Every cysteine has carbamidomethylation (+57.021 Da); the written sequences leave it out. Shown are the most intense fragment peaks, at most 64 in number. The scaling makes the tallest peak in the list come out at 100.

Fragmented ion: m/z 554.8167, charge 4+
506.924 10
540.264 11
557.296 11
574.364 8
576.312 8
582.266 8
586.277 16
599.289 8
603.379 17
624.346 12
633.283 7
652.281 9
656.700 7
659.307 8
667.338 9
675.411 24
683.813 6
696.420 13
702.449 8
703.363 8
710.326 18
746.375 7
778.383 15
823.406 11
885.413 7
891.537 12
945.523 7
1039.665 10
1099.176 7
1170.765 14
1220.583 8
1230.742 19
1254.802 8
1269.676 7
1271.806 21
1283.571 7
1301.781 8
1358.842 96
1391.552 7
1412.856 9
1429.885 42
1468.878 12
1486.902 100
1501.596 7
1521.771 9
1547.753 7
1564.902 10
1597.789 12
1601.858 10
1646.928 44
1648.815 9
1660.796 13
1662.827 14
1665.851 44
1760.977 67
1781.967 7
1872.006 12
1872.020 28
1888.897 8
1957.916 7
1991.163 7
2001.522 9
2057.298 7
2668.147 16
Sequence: TLIQNCGASTIRLLTSLRAK 0.90
Modified residues: only the fixed ones
Chemical formula: C94H170N30O29S
Calculated monoisotopic mass: 2215.2471 Da
Error: -4.2 ppm
Bond coverage: 9 of 19
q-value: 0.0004
Protein: T-complex protein 1 subunit gamma (Cct3, P80318)
Residues: 450-469
Protein's organism: Mus musculus
Neutral mass: 2215.238 Da
Order taken from the database: T1-Q4, I11-L14, S16-K20
Ion assignments:
506.924 10 ?
540.264 11 ?
557.296 11 ?
574.364 8 y5
576.312 8 ?
582.266 8 ?
586.277 16 ?
599.289 8 ?
603.379 17 ?
624.346 12 ?
633.283 7 ?
652.281 9 ?
656.700 7 ?
659.307 8 ?
667.338 9 ?
675.411 24 y6
683.813 6 ?
696.420 13 ?
702.449 8 ?
703.363 8 ?
710.326 18 ?
746.375 7 ?
778.383 15 ?
823.406 11 ?
885.413 7 ?
891.537 12 ?
945.523 7 ?
1039.665 10 y9-H2O
1099.176 7 ?
1170.765 14 y10
1220.583 8 ?
1230.742 19 ?
1254.802 8 ?
1269.676 7 ?
1271.806 21 y11
1283.571 7 ?
1301.781 8 ?
1358.842 96 y12
1391.552 7 ?
1412.856 9 y13-NH3
1429.885 42 y13
1468.878 12 y14-H2O
1486.902 100 y14
1501.596 7 ?
1521.771 9 ?
1547.753 7 ?
1564.902 10 ?
1597.789 12 ?
1601.858 10 ?
1646.928 44 y15
1648.815 9 ?
1660.796 13 ?
1662.827 14 ?
1665.851 44 ?
1760.977 67 y16
1781.967 7 ?
1872.006 12 y17-NH3
1872.020 28 ?
1888.897 8 ?
1957.916 7 ?
1991.163 7 ?
2001.522 9 ?
2057.298 7 ?
2668.147 16 ?

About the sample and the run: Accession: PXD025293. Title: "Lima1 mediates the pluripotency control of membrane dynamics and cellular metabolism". Sample: Mus musculus. Experimental condition: treatment: proximity-dependent biotinylation of Lima1 interactors; extract: anti-biotin antibody enrichment of biotinylated peptides. The digest was prepared with trypsin. Which instrument? timsTOF Pro. Peaks come from MaxQuant's processed lists, in which most multiply charged fragments are given as 1+.